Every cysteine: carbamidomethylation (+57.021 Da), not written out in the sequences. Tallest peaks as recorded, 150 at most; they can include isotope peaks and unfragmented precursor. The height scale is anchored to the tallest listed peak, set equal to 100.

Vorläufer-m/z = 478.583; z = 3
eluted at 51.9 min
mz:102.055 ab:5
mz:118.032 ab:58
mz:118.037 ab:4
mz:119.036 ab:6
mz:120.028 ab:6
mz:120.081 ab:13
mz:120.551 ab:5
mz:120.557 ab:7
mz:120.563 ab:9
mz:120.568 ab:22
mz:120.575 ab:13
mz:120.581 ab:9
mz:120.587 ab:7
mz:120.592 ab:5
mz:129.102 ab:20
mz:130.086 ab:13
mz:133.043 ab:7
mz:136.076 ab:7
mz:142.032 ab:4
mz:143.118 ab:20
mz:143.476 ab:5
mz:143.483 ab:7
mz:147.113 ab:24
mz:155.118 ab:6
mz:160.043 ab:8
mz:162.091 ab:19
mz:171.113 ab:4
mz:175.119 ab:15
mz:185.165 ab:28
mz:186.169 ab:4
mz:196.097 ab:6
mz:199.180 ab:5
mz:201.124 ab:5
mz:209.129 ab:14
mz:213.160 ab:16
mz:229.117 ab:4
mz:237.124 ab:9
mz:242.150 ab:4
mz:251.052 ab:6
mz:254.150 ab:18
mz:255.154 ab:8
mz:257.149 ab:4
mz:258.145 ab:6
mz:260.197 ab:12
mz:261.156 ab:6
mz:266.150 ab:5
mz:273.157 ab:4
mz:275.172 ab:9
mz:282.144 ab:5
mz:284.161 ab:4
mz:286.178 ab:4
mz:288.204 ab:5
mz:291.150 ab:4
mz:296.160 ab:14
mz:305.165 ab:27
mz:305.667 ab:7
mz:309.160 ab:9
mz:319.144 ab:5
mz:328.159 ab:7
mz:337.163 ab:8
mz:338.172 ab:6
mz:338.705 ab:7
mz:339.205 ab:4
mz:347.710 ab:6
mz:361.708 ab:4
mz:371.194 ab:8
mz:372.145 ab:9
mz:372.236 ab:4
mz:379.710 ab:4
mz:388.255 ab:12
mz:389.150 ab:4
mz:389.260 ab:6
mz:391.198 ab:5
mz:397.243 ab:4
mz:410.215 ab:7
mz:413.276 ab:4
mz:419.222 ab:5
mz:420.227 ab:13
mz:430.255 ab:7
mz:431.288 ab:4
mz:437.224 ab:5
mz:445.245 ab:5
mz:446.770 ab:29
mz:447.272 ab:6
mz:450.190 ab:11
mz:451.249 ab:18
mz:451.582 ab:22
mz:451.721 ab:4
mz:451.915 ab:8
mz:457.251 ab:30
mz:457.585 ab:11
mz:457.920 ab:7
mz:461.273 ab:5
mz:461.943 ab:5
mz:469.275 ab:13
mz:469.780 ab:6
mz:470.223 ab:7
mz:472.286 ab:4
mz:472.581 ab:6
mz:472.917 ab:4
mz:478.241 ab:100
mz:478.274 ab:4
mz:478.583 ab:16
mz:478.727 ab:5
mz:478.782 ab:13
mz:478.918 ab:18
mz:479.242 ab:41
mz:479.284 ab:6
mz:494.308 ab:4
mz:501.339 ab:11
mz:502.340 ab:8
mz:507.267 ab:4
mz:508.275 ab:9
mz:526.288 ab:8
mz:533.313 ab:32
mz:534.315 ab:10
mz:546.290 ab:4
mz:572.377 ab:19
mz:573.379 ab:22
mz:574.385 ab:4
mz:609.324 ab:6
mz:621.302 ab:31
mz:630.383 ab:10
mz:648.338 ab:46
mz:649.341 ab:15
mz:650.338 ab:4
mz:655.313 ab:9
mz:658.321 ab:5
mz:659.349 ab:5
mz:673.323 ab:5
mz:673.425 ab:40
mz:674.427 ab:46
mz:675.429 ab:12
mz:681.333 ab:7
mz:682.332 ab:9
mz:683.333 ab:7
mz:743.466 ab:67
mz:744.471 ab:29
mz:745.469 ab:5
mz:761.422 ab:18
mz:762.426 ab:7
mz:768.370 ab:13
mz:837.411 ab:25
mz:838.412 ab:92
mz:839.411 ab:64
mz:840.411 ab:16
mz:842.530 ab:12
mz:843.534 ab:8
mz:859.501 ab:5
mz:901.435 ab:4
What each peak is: 648.34 is y5, 533.31 is y4, 457.25 is p-CH4SO³⁺, 147.11 is y1, 129.10 is y1-H2O, 478.92 is p³⁺ isotope, 761.42 is y6, 478.58 is p³⁺, 649.34 is y5 isotope, 130.09 is y1-NH3, 420.23 is y3, 260.20 is y2, 457.59 is p-CH4SO³⁺ isotope, 534.32 is y4 isotope, 508.28 is b4-H2O, 655.31 is b5-H2O, 526.29 is b4, 337.16 is b5²⁺, 457.92 is p-CH4SO³⁺ 2nd isotope, 133.04 is Imm-C(cam), 328.16 is b5-H2O²⁺, 762.43 is y6 isotope, 472.58 is p-H2O³⁺, 609.32 is b5-CH4SO, 266.15 is b2-H2O, 673.32 is b5, 102.06 is Imm-E, 397.24 is b3, 472.92 is p-H2O³⁺ isotope, 901.44 is b7, 284.16 is b2
Putative IDs:
#1 [+26.0157]-EKIEM[+15.9949]LDLCLK (fair, 75%)

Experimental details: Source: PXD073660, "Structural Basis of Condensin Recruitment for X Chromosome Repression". Sampled organism(s): Caenorhabditis elegans. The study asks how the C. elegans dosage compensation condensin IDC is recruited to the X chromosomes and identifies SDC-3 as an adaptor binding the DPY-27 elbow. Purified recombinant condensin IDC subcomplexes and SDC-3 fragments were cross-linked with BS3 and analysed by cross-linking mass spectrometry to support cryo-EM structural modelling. Peptides were produced with trypsin as the protease. These spectra were measured on Orbitrap Ascend.